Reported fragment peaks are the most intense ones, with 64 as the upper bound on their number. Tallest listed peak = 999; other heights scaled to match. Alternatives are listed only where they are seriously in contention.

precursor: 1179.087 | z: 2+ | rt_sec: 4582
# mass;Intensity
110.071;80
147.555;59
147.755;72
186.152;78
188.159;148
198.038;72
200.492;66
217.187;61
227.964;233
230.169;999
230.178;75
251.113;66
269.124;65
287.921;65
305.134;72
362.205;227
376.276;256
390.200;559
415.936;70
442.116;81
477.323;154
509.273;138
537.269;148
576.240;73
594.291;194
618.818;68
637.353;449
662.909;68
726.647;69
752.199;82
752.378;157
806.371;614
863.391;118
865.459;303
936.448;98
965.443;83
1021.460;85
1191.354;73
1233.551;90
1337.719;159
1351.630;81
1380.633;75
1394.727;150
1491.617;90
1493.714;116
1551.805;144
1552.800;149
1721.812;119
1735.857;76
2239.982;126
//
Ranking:
1. [TMT6plex]-C[Carbamidomethyl]FGPDGTGPNFILDC[Carbamidomethyl]TK[TMT6plex], high, 99%
Theoretical neutral mass: 2356.1597 Da
Explained intensity: 61%
Bonds covered: 11 of 16
Taxon: Drosophila melanogaster
Termini: one end was not made by the enzyme
Peak labels: {"230.169": "tag ion", "806.371": "b5", "390.200": "b1", "637.353": "y3", "865.459": "y5", "376.276": "y1", "362.205": "a1", "594.291": "b3", "752.378": "y4", "477.323": "y2", "1552.800": "y12 isotope", "537.269": "b2", "1551.805": "y12", "509.273": "a2", "863.391": "b6", "1021.460": "b8", "269.124": "internal GPN"}

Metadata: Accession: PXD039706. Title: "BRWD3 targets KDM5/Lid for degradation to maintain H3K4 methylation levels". In terms of species, the sample is from Drosophila melanogaster. enzyme=trypsin. Fragmentation was carried out by HCD, with Orbitrap Fusion as the instrument.